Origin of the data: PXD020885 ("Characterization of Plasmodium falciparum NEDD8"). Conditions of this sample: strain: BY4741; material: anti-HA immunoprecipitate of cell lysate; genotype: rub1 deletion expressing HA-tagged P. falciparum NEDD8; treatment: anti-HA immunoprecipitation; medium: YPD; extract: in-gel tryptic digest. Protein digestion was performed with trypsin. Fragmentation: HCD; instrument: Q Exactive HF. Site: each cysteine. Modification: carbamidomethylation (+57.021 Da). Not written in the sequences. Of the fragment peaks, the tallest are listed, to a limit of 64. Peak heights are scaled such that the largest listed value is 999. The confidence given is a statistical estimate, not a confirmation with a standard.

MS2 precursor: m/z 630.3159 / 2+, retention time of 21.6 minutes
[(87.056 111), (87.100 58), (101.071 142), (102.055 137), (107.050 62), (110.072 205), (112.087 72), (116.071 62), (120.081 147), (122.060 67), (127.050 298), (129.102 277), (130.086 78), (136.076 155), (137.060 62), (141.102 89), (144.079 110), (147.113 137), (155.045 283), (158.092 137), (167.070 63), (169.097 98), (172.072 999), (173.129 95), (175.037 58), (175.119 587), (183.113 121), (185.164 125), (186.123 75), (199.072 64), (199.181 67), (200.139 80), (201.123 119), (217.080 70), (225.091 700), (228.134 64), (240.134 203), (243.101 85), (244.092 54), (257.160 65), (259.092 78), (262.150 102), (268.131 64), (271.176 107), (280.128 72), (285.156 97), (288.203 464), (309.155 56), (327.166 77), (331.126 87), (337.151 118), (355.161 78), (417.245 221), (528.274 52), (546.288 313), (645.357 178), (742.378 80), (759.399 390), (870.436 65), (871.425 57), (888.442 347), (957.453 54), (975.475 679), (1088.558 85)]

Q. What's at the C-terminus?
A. Arginine, symbol R.

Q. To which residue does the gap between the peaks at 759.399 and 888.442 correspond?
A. The observed gap, 129.043, agrees with the residue mass of glutamate (E), 129.043.

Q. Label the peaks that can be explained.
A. 175.119 -> y1; 288.203 -> y2; 417.245 -> y3; 546.288 -> y4; 645.357 -> y5; 759.399 -> y6; 888.442 -> y7; 975.475 -> y8; 1088.558 -> y9; 172.072 -> b2; 285.156 -> b3; 158.092 -> y1-17; 271.176 -> y2-17; 528.274 -> y4-18; 742.378 -> y6-17; 870.436 -> y7-18; 155.045 -> b2-17; 268.131 -> b3-17; 355.161 -> b4-17; 257.160 -> a3; 173.129 -> LS-28 internal; 183.113 -> LS-18 internal; 199.072 -> SE-18 internal; 200.139 -> NL-28 internal; 201.123 -> LS internal; 217.080 -> SE internal; 228.134 -> NL internal; 244.092 -> EN internal; 259.092 -> EE internal; 331.126 -> SEN internal; 87.056 -> immonium N; 102.055 -> immonium E; 112.087 -> immonium R-17

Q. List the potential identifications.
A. GNLSENVEELR (prob. 99%)

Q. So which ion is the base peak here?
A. m/z 172.072 is b2: the first 2 residues (GN), charge 1+.